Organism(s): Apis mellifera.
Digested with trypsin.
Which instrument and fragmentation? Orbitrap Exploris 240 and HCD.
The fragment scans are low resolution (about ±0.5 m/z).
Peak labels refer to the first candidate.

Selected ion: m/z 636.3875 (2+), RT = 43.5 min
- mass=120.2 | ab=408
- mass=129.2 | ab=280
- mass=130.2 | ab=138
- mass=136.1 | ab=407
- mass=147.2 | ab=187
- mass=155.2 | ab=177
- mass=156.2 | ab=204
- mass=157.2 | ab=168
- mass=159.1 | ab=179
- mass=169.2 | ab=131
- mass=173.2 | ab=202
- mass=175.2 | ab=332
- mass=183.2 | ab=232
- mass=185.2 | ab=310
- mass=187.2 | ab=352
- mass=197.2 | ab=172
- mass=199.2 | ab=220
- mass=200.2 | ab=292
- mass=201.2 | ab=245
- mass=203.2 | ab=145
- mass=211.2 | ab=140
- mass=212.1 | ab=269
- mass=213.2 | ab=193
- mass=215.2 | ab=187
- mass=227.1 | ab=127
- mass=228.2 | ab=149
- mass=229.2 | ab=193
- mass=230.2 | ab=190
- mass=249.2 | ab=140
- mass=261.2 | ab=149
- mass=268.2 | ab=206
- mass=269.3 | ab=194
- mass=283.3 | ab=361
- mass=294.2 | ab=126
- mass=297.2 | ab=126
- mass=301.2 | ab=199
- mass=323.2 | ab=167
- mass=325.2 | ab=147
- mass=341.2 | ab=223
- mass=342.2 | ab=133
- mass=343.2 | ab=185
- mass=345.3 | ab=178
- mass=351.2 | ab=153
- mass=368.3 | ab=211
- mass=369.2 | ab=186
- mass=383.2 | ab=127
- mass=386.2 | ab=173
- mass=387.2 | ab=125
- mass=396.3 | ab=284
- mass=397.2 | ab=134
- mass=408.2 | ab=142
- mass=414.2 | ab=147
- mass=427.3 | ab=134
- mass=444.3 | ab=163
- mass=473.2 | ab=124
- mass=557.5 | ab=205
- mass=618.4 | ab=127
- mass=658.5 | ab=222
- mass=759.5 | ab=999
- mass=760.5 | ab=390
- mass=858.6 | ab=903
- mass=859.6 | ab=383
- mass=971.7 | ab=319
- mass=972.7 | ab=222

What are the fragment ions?
y1 +R at 175.2, y3 +GI at 345.3, y4 +V at 444.3, y5 +L at 557.5, y6 +T at 658.5, y7 +T at 759.5, y8 +V at 858.6, y9 +L at 971.7, b2 +AG at 129.2, b3 +A at 200.2, b4 +T at 301.2, b5 +L at 414.2, b4-H2O at 283.3, b5-H2O at 396.3, y7+i at 760.5, y8+i at 859.6, y9+i at 972.7

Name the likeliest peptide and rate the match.
AGATLVTTLVGIR
Assignment confidence: firm

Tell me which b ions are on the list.
b2, b3, b4 and b5.

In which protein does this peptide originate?
Neurotactin (LOC408447, A0A7M7M5I8), residues 430 to 442.